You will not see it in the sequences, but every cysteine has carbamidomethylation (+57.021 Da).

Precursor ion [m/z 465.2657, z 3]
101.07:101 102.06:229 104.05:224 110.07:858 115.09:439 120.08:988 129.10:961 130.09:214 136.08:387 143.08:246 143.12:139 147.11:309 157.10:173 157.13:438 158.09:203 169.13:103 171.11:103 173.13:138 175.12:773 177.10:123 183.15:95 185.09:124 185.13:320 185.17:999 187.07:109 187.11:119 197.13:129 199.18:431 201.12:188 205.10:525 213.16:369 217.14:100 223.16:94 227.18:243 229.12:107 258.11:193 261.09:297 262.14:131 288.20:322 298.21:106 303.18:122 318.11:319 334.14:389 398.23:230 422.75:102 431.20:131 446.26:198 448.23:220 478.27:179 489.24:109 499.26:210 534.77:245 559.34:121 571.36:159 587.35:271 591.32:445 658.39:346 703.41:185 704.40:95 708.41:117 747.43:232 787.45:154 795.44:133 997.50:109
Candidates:
  VILASDHAGLELR - firm
Formula: C61H104N18O19
Monoisotopic mass: 1392.7725 Da
Error: +2.0 ppm
Explained intensity: 34%
Bond coverage: 8 of 12
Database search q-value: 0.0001
Protein: Ribose 5-phosphate isomerase B (rpiB, Q1D344)
Residues: 3-15
Organism: Myxococcus xanthus
Order taken from the database: V1-I2, S5-D6, G9-E11
Labelled peaks: 175.12: y1 | 288.20: y2 | 587.35: y5 | 658.39: y6 | 795.44: y7 | 398.23: y7²⁺ | 997.50: y9 | 499.26: y9²⁺ | 534.77: y10²⁺ | 591.32: y11²⁺ | 213.16: b2 | 158.09: y1-NH3 | 185.17: a2 | 298.21: int(ILA) | 102.06: immonium E | 110.07: immonium H

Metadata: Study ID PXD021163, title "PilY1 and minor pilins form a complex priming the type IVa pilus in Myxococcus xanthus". This sample is of Myxococcus xanthus DK 1622 origin. Conditions of this sample: strain: DK1622 derivative. enzyme=trypsin. Mass spectrometer used: Q Exactive.